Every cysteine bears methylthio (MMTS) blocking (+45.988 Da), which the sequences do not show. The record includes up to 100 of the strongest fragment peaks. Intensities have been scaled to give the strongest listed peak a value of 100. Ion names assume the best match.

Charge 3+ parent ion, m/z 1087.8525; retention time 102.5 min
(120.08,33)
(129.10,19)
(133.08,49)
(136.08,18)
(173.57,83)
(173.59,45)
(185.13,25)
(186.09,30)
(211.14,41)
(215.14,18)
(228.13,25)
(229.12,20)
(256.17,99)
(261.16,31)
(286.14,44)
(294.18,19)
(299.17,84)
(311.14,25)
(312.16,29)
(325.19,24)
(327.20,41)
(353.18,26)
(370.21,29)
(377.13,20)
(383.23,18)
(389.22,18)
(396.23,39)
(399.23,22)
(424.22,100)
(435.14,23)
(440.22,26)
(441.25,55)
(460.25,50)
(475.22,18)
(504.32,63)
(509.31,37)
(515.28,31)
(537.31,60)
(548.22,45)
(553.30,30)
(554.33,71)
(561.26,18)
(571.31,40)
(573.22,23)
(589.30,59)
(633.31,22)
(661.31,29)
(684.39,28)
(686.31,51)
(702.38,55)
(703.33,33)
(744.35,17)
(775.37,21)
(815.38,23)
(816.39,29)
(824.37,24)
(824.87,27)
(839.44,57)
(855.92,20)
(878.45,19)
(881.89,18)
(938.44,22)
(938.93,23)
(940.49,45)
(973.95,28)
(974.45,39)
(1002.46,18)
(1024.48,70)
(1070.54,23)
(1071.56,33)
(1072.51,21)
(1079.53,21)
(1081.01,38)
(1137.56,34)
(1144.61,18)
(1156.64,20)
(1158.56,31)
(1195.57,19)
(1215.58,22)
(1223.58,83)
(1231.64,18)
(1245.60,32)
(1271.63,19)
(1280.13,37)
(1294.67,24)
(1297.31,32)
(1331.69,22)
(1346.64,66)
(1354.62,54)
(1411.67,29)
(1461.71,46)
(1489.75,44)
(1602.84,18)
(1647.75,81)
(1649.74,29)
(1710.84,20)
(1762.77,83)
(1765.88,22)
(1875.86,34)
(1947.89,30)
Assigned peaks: b5-NH3 = 424.22, b3 = 256.17, int. IAN = 299.17, y23^2 = 1223.58, y16 = 1762.77, y15 = 1647.75, b6 = 554.33, y19^2 = 1024.48, y12 = 1346.64, b6-NH3 = 537.31, y5 = 589.30, y7 = 839.44, b5 = 441.25, y6 = 702.38, y25^2 = 1354.62, b7-NH3 = 686.31, y4 = 460.25, y8 = 940.49, int. IGD = 286.14, b4 = 327.20, y18^2 isotope = 974.45, y20^2 = 1081.01, y24^2 = 1280.13, y21^2 = 1137.56, y17 = 1875.86, b7 = 703.33, y11 = 1245.60, y10 = 1158.56, y2 = 261.16, int. AN = 186.09, int. AIAN = 370.21, y18^2 = 973.95, y15^2 isotope = 824.87, int. NL = 228.13, int. AI = 185.13, y15^2 = 824.37, int. CIGD = 435.14, y15-H2O^2 = 815.38, y17^2 = 938.44, int. IGDL = 399.23, y20-NH3^2 = 1072.51, int. DL = 229.12, y24-NH3^2 = 1271.63, y1-H2O = 129.10, y16^2 = 881.89, int. IT = 215.14, y3 = 389.22
Leading candidate: AAIANLCIGDLITAIDGEDTSSMTHLEAQNK
Confidence in the match: 0.99
PTMs: only the fixed ones; Formula: C135H225N37O50S3; Precursor error: -0.2 ppm; Explained intensity: 57%; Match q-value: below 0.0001; Neutral mass: 3260.536 Da; Residues the ladder does not order: A1-I3, G9-D10, G17-D19, S22-M23, N30-K31

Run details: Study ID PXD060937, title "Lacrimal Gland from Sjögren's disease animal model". The sample comes from Mus musculus. Sample details: material: lacrimal gland; strain: BALB/c; health: healthy control; time: 38 weeks of age; extract: urea lysate, S-Trap tryptic digest. Enzyme used for proteolysis: trypsin. Instrument: Orbitrap Fusion ETD, HCD.